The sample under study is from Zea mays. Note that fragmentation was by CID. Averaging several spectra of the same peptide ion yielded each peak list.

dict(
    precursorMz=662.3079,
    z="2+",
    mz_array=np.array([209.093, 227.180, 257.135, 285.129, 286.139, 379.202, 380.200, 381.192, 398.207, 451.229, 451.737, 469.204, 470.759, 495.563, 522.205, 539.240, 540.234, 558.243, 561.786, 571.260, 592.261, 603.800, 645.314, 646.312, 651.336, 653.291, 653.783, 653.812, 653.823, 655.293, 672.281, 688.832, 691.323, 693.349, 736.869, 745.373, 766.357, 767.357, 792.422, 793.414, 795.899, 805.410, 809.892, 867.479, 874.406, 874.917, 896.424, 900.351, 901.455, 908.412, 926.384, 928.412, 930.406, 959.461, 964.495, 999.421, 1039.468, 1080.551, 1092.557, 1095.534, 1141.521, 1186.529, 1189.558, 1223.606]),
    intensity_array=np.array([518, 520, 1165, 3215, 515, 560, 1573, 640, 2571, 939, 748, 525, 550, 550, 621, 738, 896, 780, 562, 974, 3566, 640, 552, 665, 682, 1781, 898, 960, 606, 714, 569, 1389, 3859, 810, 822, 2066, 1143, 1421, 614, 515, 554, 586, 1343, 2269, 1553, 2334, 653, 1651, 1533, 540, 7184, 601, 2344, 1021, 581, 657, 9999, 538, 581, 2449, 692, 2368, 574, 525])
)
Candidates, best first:
- HFIC[Carbamidomethyl]NLC[Carbamidomethyl]GFR | very high
PTMs: carbamidomethylation on C4 and carbamidomethylation on C7
Order not shown by the fragments: G8-R10
Assigned peaks:
m/z 379.20: y3+
m/z 539.24: y4+
m/z 766.36: y6+
m/z 926.38: y7+
m/z 1039.47: y8+
m/z 1186.53: y9+
m/z 285.13: b2+
m/z 398.21: b3+
m/z 558.24: b4+
m/z 672.28: b5+
m/z 522.21: y4-NH3+
m/z 380.20: b3-H2O+
m/z 540.23: b4-H2O+
m/z 767.36: b6-H2O+
m/z 257.14: a2+
m/z 653.29: prec-H2O++
m/z 653.78: prec-NH3++